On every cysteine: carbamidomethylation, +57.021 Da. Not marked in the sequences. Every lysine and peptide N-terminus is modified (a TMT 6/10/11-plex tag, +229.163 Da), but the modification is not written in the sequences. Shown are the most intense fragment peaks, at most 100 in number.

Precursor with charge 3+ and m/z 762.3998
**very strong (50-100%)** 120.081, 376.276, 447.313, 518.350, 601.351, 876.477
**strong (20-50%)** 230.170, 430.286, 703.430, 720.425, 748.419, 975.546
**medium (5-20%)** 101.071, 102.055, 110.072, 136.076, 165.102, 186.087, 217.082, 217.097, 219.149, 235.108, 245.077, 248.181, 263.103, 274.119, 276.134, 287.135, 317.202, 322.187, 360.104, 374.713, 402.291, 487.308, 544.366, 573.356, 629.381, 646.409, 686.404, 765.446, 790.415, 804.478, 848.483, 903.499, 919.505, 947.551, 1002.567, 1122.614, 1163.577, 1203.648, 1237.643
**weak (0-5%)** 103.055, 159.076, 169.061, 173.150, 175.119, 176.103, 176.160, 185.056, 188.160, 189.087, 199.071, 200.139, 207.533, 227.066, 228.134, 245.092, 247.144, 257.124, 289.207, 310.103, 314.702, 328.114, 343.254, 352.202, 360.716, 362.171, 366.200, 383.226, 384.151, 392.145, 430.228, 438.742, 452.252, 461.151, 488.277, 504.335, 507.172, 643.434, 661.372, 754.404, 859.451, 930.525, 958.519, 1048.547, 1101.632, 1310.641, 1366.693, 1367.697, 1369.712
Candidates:
#1 SIGNFQVFDEDTGQAAK, very strong
Calculated mass: 2284.1741 Da
Mass error: +1.5 ppm
Backbone bonds with an ion: 16 of 16
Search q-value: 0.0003
Protein: Desmoglein-2 (Dsg2, O55111)
Position in protein: 414-430
Species: Mus musculus
Order not fixed by the main ion series: none
Peak assignments: Q immonium at 101.07, E immonium at 102.06, F immonium at 120.08, TG internal at 159.08, GQ internal at 186.09, DT-CO internal at 189.09, DT-H2O internal at 199.07, QV-CO internal at 200.14, DT internal at 217.08, VF-CO internal at 219.15, DE-H2O internal at 227.07, QV internal at 228.13, tag ion at 230.17, FD-CO internal at 235.11, DE internal at 245.08, VF internal at 247.14, GQA internal at 257.12, FD internal at 263.10, FQ internal at 276.13, TGQ internal at 287.14, a1 at 289.21, b1 at 317.20, DED internal at 360.10, VFD internal at 362.17, y1 at 376.28, FDE internal at 392.15, a2 at 402.29, b2 at 430.29, y2 at 447.31, DEDT internal at 461.15, b3 at 487.31, FDED internal at 507.17, y3 at 518.35, a4 at 573.36, b4 at 601.35, y4-NH3 at 629.38, y4 at 646.41, y5-NH3 at 686.40, y5 at 703.43, a5 at 720.43, b5 at 748.42, y6 at 804.48, a6 at 848.48, b6-NH3 at 859.45, b6 at 876.48, y7 at 919.51, a7 at 947.55, b7-NH3 at 958.52, b7 at 975.55, y8 at 1048.55, b8 at 1122.61, y9 at 1163.58, b9 at 1237.64, y10 at 1310.64, b10 at 1366.69, b10 13C at 1367.70

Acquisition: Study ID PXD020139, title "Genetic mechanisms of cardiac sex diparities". The specimen is from Mus musculus. Digestion of the proteins employed trypsin. For these measurements the instrument was Q Exactive HF and fragmentation was done by HCD.